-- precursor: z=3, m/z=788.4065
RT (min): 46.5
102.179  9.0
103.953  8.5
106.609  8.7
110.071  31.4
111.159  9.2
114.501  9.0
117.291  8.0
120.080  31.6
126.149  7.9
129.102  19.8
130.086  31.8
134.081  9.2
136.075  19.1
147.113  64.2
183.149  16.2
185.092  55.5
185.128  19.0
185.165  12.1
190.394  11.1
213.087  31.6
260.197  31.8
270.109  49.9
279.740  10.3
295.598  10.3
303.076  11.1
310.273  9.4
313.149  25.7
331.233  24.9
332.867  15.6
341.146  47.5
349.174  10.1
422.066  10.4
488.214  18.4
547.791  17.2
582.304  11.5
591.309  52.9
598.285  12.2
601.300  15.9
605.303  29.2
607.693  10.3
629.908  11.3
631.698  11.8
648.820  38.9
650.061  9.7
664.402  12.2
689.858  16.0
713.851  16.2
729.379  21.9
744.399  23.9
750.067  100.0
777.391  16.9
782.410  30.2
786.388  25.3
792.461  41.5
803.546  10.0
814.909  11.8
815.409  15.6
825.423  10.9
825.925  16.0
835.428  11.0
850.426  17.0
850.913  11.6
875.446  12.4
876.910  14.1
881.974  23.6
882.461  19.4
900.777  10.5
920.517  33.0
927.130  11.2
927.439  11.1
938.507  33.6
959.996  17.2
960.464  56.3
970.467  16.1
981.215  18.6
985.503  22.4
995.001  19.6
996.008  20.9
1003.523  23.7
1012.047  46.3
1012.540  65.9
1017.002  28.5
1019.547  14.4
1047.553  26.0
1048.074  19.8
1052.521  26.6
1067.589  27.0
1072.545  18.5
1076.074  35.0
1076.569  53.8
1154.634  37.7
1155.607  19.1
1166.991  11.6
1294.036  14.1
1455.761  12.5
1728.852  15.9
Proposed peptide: DPGAFLIRDSHSFQGAYGLALK (99%)
Modified residues: none
Calculated mass: 2362.2070 Da
Intensity explained: 68%
Bond coverage: 19 of 21
Protein: Tensin-2 (TNS2, Q63HR2)
Residues: 1158-1179
Organism: Homo sapiens
Assigned peaks:
750.067 → y21³⁺
1012.540 → y18²⁺ 13C
147.113 → y1
960.464 → b18²⁺
185.092 → a2
1076.569 → y20²⁺ 13C
270.109 → b3
341.146 → b4
1012.047 → y18²⁺
792.461 → y8
648.820 → b12²⁺
1154.634 → y11
1076.074 → y20²⁺
938.507 → y17²⁺
920.517 → y9
130.086 → y1-NH3
260.197 → y2
120.080 → Imm-F
213.087 → b2
110.071 → Imm-H
782.410 → precursor-H2O³⁺
605.303 → b11²⁺
1017.002 → b19²⁺
1067.589 → y10
1052.521 → b20²⁺
1047.553 → y19²⁺
313.149 → a4
786.388 → b14²⁺
331.233 → y3
1003.523 → y18-NH3²⁺
881.974 → y16²⁺
985.503 → b9
129.102 → y1-H2O
136.075 → Imm-Y
185.128 → int(LA)
1072.545 → b10
488.214 → b5
850.426 → b16²⁺
777.391 → b14-H2O²⁺
713.851 → b13-NH3²⁺
825.925 → y15²⁺ 13C
689.858 → y13²⁺
601.300 → b6
815.409 → b15²⁺ 13C
664.402 → y6
814.909 → b15²⁺
825.423 → y15²⁺

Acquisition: This one is from Homo sapiens. Proteolysis was carried out with trypsin. Fragmentation technique: HCD.